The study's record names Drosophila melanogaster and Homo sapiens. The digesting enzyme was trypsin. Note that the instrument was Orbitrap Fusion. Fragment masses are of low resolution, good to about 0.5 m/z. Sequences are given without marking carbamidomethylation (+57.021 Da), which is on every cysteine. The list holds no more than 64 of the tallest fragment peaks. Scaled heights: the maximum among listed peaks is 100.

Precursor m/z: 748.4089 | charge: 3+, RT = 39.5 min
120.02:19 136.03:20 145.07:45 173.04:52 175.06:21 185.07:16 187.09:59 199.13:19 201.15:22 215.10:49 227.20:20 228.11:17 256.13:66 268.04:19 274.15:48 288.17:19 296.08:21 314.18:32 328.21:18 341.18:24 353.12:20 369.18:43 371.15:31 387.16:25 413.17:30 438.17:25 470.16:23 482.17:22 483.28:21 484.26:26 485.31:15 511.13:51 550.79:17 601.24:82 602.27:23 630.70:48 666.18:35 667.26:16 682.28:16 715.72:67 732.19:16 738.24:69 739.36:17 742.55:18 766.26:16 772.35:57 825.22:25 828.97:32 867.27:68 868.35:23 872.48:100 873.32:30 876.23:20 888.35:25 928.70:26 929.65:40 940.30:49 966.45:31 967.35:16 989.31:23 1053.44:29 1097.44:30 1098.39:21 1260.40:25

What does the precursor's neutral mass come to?
A neutral mass of 2242.205 Da follows from (m/z − 1.00728) × 3.

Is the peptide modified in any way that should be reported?
No modification to report.

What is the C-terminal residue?
R, that is, arginine.

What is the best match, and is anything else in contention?
TATLLSLIVAYMVEHPETVR
ID confidence: 90%
Alternatives: TATLLSLIVAYMVEHPEVTR, probability 10%
Two adjacent residues could be the other way round.

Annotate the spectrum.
{"136.03": "Imm-Y", "145.07": "a2+", "173.04": "b2+", "175.06": "y1+", "256.13": "y2-H2O+", "274.15": "y2+", "369.18": "b4-H2O+", "387.16": "b4+", "482.17": "b5-H2O+", "601.24": "y5+", "602.27": "y5+ 13C", "630.70": "y10++", "666.18": "y11++", "682.28": "b7-H2O+", "715.72": "y12++", "738.24": "y6+", "739.36": "y6+ 13C", "742.55": "prec-H2O+++", "772.35": "y13++", "828.97": "y14++", "867.27": "y7+", "868.35": "y7+ 13C", "872.48": "y15++", "966.45": "y8+", "967.35": "y8+ 13C", "1097.44": "y9+", "1098.39": "y9+ 13C", "1260.40": "y10+"}

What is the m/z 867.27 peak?
mz=867.27; ion=y7+; description=the last 7 residues (EHPETVR), charge 1+

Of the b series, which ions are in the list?
b2 and b4.

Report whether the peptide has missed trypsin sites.
Zero.